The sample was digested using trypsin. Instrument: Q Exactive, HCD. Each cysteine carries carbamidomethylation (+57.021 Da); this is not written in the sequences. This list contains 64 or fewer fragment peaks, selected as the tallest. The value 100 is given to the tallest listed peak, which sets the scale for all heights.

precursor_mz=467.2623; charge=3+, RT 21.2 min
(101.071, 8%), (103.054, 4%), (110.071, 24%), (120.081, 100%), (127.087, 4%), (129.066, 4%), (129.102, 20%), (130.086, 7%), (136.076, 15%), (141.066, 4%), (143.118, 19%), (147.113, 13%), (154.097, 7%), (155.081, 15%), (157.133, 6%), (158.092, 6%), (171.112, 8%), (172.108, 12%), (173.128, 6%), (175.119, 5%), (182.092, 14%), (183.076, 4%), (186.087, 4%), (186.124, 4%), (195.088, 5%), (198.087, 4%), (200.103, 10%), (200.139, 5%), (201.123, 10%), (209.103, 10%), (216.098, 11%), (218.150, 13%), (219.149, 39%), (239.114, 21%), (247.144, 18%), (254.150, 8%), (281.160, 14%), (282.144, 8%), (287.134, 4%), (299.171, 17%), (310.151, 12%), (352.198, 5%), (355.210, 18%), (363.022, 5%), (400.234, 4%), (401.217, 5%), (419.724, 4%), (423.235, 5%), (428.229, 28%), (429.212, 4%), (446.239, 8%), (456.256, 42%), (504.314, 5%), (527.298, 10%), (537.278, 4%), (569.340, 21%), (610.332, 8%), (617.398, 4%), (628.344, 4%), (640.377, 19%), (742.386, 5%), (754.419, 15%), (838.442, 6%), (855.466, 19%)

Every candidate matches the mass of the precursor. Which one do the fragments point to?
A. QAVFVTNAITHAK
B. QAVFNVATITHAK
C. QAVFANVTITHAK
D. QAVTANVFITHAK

A
Matches among the b and y ions: 11 for A, 8 for B, 8 for C and 7 for D.

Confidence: almost certain
What each peak is: immonium F (120.081), y(4) (456.256), VF-CO internal (219.149), b(4)-H2O (428.229), immonium H (110.071), y(5) (569.340), TH internal (239.114), y(1)-H2O (129.102), y(6) (640.377), AV-CO internal (143.118), y(8) (855.466), VF internal (247.144), y(3) (355.210), b(3) (299.171), y(7) (754.419), b(3)-H2O (281.160), b(2)-H2O (182.092), y(2) (218.150), y(1) (147.113), a(2) (172.108), THA internal (310.151), TN internal (216.098), y(2)-NH3 (201.123), b(2) (200.103), b(5)-H2O (527.298), HA internal (209.103), b(4) (446.239), a(1) (101.071), b(3)-NH3 (282.144), AV internal (171.112), y(1)-NH3 (130.086), y(8)-NH3 (838.442), NA-CO internal (158.092), ITH internal (352.198), b(7)-H2O (742.386), AITH internal (423.235), y(2)-H2O (200.139), TNA internal (287.134), b(2)-NH3 (183.076), b(4)-NH3 (429.212), TN-H2O internal (198.087), y(8)-NH3^2+ (419.724), b(6)-H2O (628.344), NA internal (186.087)